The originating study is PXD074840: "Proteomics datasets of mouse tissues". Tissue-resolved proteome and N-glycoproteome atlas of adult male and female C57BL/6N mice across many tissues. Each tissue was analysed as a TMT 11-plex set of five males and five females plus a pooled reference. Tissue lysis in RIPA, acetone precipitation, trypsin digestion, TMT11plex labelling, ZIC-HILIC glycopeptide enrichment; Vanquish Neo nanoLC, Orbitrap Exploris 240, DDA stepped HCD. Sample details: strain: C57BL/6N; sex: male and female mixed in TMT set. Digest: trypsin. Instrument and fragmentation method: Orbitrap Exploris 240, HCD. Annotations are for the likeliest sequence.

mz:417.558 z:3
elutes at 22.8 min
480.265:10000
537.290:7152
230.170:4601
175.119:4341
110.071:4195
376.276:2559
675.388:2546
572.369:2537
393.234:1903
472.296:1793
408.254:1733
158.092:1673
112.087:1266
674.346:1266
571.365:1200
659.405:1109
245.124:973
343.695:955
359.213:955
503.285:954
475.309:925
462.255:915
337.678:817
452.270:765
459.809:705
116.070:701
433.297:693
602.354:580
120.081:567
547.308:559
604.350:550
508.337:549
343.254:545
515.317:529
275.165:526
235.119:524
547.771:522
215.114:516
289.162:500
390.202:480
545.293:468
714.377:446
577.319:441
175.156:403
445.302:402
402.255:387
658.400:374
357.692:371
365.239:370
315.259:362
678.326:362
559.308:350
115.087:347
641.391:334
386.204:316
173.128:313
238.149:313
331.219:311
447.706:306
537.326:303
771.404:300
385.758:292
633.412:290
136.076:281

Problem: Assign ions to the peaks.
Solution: [(480.27, "b2"), (230.17, "cleaved tag"), (175.12, "y1"), (393.23, "b1"), (158.09, "y1-NH3"), (112.09, "imm(R-NH3)"), (674.35, "y5"), (462.26, "b2-H2O"), (337.68, "y5^2"), (452.27, "a2"), (577.32, "b3"), (365.24, "a1"), (559.31, "b3-H2O"), (386.20, "y6^2"), (771.40, "y6"), (136.08, "imm(Y)")]

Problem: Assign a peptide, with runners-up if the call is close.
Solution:
1. [TMT6plex]-YSPEEIQR: probable, 90%

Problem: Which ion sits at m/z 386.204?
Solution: The m/z 386.204 peak is y6^2, meaning the last 6 residues (PEEIQR), charge 2+.